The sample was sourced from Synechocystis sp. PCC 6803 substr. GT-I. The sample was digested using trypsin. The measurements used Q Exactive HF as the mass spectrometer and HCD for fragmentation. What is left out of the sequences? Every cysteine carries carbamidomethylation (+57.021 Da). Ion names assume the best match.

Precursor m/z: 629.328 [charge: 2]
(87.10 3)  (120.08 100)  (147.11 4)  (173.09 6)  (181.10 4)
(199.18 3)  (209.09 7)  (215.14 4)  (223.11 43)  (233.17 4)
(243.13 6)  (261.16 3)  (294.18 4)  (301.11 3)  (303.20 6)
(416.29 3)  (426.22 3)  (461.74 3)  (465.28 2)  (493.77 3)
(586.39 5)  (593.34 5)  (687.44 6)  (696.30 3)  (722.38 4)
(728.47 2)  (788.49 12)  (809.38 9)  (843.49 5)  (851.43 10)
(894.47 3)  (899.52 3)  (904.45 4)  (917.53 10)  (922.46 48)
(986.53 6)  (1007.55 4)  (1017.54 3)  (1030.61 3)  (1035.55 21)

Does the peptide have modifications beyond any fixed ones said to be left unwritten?
No, nothing to report.

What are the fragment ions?
223.11 y2 | 465.28 b4 | 593.34 b5 | 722.38 b6 | 851.43 b7 | 426.22 b7 2+ | 922.46 b8 | 461.74 b8 2+ | 1035.55 b9 | 904.45 b8-H2O | 1017.54 b9-H2O | 199.18 a2 | 894.47 a8 | 1007.55 a9 | 215.14 LT internal | 233.17 LF-CO internal | 261.16 LF internal | 120.08 imm(F)

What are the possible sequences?
ILTHQEEALFG - 99%
Likely co-fragmented peptide: EPIETTGLIGVK (2+, m/z 628.86): 147.11 y1 | 303.20 y3 | 416.29 y4 | 586.39 y6 | 687.44 y7 | 788.49 y8 | 917.53 y9 | 1030.61 y10